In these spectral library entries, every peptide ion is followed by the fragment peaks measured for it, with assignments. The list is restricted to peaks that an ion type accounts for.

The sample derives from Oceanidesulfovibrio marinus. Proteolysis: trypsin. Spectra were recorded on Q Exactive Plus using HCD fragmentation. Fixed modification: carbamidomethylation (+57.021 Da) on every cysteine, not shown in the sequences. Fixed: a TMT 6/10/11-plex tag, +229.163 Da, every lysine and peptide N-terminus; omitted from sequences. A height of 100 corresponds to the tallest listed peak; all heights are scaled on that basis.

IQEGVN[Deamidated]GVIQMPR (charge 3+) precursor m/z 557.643
175.12 → 100 y1
230.17 → 91 cleaved tag
644.35 → 64 y5
657.38 → 60 b4
531.27 → 45 y4
343.25 → 41 b1
928.49 → 37 b7
102.06 → 32 imm(E)
471.31 → 30 b2
800.45 → 25 y7
272.17 → 22 y2
915.47 → 20 y8
403.21 → 19 y3
104.05 → 17 imm(M)
756.45 → 16 b5
255.14 → 16 y2-NH3
871.47 → 15 b6
315.26 → 15 a1
600.35 → 14 b3
112.09 → 13 imm(R-NH3)
272.12 → 13 int(GVN[Deamidated])
286.14 → 11 int(EGV)
1027.56 → 11 b8
158.09 → 10 y1-NH3
Confidence in the match: 99%

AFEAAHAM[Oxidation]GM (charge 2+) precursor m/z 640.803
428.73 → 100 b6++
110.07 → 92 imm(H)
719.39 → 86 b5
230.17 → 67 cleaved tag
464.25 → 57 b7++
608.80 → 37 prec-CH4SO++
537.77 → 29 b8++
648.36 → 22 b4
856.45 → 16 b6
577.32 → 13 b3
354.11 → 13 y3
566.28 → 12 b9++
828.46 → 9 a6
290.12 → 8 y3-CH4SO
301.21 → 8 b1
691.40 → 7 a5
361.15 → 6 y4-CH4SO
562.21 → 6 y5
498.21 → 6 y5-CH4SO
927.49 → 5 b7
207.08 → 5 y2
120.08 → 4 imm(F)
276.10 → 4 int(AM[Oxidation]G)
425.15 → 3 y4
Confidence in the match: 99%

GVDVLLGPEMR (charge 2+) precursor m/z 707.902
306.16 → 100 y2
501.29 → 93 b3
175.12 → 77 y1
230.17 → 76 cleaved tag
914.51 → 49 y8
713.44 → 46 b5
826.52 → 37 b6
600.35 → 34 b4
883.54 → 26 b7
284.12 → 24 int(GPE)
386.26 → 21 b2
1109.64 → 20 b9
287.19 → 20 b1
589.27 → 19 y5
104.05 → 19 imm(M)
572.25 → 18 y5-NH3
227.10 → 15 int(PE)
698.89 → 14 prec-H2O++
358.27 → 13 a2
515.23 → 13 y4-NH3
289.13 → 13 y2-NH3
1029.54 → 12 y9
702.36 → 12 y6
199.11 → 11 int(PE-CO)
815.44 → 10 y7
158.09 → 9 y1-NH3
112.09 → 8 imm(R-NH3)
155.08 → 8 int(GP)
532.25 → 6 y4
102.06 → 6 imm(E)
209.09 → 5 int(PE-H2O)
798.53 → 5 a6
Confidence in the match: 99%